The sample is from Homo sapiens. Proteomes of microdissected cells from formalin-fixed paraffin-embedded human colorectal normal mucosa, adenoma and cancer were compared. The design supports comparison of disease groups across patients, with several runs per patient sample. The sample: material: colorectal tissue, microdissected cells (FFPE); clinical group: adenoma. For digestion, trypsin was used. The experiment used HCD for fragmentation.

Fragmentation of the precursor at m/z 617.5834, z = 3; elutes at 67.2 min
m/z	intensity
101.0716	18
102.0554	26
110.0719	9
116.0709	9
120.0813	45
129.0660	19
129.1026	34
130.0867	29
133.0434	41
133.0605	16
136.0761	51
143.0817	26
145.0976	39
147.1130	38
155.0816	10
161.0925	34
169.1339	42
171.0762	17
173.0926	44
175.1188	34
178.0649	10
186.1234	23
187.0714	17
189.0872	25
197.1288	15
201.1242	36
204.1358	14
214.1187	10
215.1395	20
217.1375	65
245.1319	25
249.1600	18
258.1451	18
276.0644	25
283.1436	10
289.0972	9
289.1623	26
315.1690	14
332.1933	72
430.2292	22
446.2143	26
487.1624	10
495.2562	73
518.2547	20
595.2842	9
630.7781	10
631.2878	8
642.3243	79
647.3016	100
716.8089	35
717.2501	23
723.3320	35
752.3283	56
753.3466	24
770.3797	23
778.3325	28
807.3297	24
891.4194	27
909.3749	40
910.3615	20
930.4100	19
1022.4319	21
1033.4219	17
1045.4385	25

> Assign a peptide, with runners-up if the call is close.
ATEDC[+57.0215]GTADC[+57.0215]QFYGQK, probability 0.99

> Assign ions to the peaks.
m/z 101.0716: imm Q
m/z 102.0554: imm E
m/z 120.0813: imm F
m/z 129.1026: y1-18
m/z 130.0867: y1-17
m/z 133.0434: imm C(cam)
m/z 136.0761: imm Y
m/z 145.0976: a2
m/z 147.1130: y1
m/z 155.0816: b2-18
m/z 173.0926: b2
m/z 258.1451: y2-17
m/z 315.1690: y3-17
m/z 332.1933: y3
m/z 495.2562: y4
m/z 642.3243: y5
m/z 717.2501: b7-18
m/z 770.3797: y6
m/z 930.4100: y7
m/z 1045.4385: y8

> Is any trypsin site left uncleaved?
No, none.

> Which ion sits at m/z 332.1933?
m/z 332.1933: y3, the last 3 residues (GQK), charge 1+.

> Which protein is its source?
Zinc finger protein castor homolog 1 (CASZ1, Q86V15), residues 591 to 606.

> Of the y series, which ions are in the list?
y1, y3, y4, y5, y6, y7 and y8.